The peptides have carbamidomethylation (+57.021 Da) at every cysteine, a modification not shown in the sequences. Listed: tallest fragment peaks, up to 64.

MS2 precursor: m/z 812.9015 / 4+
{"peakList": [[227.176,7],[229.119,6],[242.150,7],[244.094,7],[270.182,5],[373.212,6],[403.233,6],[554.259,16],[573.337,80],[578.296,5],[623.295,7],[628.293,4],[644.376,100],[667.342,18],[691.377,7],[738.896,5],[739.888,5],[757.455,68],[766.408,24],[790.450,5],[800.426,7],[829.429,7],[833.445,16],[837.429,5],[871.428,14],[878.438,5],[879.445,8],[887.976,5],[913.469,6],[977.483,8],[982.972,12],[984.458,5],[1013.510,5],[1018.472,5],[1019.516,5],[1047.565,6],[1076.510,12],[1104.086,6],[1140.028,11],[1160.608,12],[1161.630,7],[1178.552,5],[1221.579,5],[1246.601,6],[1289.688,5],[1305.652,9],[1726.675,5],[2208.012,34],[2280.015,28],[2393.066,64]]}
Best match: DSTHLLVFSTESAFHYEADGANVLAGILDR, probability 90%
Chemical formula: C144H218N38O48
Monoisotopic mass: 3247.5786 Da
Error: -0.5 ppm
Intensity explained: 66%
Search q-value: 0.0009
Taxon: Danio rerio
Observed mass: 3247.577 Da
Residues the ladder does not order: D1-L5, S9-E17, D19-G20, G26-I27, L28-R30
Ion assignments:
y3: 403.233
y5: 573.337
y6: 644.376
y7: 757.455
b5: 554.259
b6: 667.342
b7: 766.408
b8: 913.469
b17++: 982.972
b18++: 1018.472
b20: 2208.012
b21++: 1140.028
b22: 2393.066
internal LL: 227.176
internal LD: 229.119
internal LAG: 242.150
internal ADG: 244.094

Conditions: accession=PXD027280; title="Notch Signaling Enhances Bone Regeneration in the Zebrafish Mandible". The origin of the sample is Danio rerio. Sample details: material: regenerating mandible tissue. The peptides result from digestion with trypsin. The peptides were measured on Q Exactive HF. The peak lists were processed by MaxQuant, which moves fragments of known charge to their 1+ m/z.